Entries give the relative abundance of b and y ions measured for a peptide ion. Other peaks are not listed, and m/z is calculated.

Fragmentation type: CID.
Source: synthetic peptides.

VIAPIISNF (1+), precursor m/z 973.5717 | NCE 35
367.161	2	y3+
381.250	3	b4+
480.245	4	y4+
494.334	12	b5+
607.418	28	b6+
690.382	100	y6+
694.450	7	b7+
761.419	42	y7+
808.493	17	b8+

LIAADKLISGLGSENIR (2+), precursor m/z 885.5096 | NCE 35
298.213	4	b3+
369.250	3	b4+
402.246	6	y3+
484.277	16	b5+
491.800	3	b10++
523.285	1	y10++
531.289	3	y4+
612.372	21	b6+
618.321	12	y5+
643.875	17	y12++
675.342	37	y6+
701.388	3	y13++
725.456	36	b7+
736.907	11	y14++
741.912	2	b15++
772.426	29	y15++
788.426	10	y7+
798.454	5	b16++
828.968	6	y16++
838.540	33	b8+
845.448	44	y8+
925.572	14	b9+
932.480	100	y9+
982.593	6	b10+
1045.564	74	y10+
1095.677	18	b11+
1152.699	6	b12+
1158.648	55	y11+
1239.731	2	b13+
1286.743	20	y12+
1368.773	5	b14+
1401.770	9	y13+
1472.807	2	y14+
1482.816	1	b15+
1543.844	4	y15+
1595.900	3	b16+

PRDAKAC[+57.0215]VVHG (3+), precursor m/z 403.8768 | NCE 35
213.098	10	y2+
254.161	3	b2+
284.664	10	b5++
286.136	4	y5++
312.167	6	y3+
320.182	13	b6++
321.655	7	y6++
369.188	100	b3+
385.703	12	y7++
411.235	6	y4+
421.221	37	y8++
440.225	8	b4+
449.732	9	b8++
478.735	5	y9++
499.266	66	b9++
567.795	3	b10++
568.320	16	b5+
571.266	13	y5+
639.357	3	b6+
642.303	18	y6+

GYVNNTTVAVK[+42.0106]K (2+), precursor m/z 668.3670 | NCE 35
221.092	14	b2+
317.218	75	y2+
320.160	20	b3+
416.287	26	y3+
434.203	8	b4+
451.769	3	y8++
487.324	100	y4+
508.790	20	y9++
548.246	13	b5+
558.325	72	y10++
586.392	40	y5+
595.314	7	b11++
639.856	19	y11++
649.294	25	b6+
687.440	50	y6+
750.342	6	b7+
788.488	53	y7+
849.410	20	b8+
902.531	53	y8+
920.447	10	b9+
1016.573	82	y9+
1019.516	37	b10+
1115.642	9	y10+
1189.621	43	b11+

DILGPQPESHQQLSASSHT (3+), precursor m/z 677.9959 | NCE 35
229.118	5	b2+
342.202	5	b3+
399.224	6	b4+
589.258	4	y6+
591.779	3	y11++
601.794	100	b11++
624.335	3	b6+
665.823	2	b12++
702.342	2	y7+
704.826	21	y13++
722.365	4	b13++
817.382	34	y15++
845.893	95	y16++
902.435	41	y17++

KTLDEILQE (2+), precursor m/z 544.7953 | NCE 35
230.150	2	b2+
276.119	32	y2+
343.234	7	b3+
389.203	32	y3+
407.239	14	b7++
458.261	15	b4+
471.269	44	b8++
502.287	24	y4+
587.304	26	b5+
631.330	5	y5+
700.388	63	b6+
746.357	7	y6+
813.472	100	b7+
859.441	3	y7+
941.530	87	b8+
960.488	3	y8+

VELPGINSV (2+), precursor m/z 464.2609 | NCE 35
205.118	5	y2+
229.118	25	b2+
319.161	65	y3+
342.202	53	b3+
432.245	6	y4+
439.255	4	b4+
489.267	4	y5+
496.277	1	b5+
586.320	76	y6+
609.361	100	b6+
699.404	4	y7+
723.404	7	b7+
810.436	17	b8+
828.446	1	y8+

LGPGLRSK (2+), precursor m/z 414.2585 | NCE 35
171.113	2	b2+
329.206	100	y6++
357.716	37	y7++
390.246	3	y3+
503.330	3	y4+
560.352	6	y5+
657.404	7	y6+
714.426	5	y7+

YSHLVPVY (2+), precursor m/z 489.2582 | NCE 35
182.081	45	y1+
281.150	2	y2+
349.187	6	b6++
378.202	75	y3+
398.721	25	b7++
407.727	2	y7++
477.271	3	y4+
501.246	3	b4+
600.314	87	b5+
697.367	4	b6+
796.435	100	b7+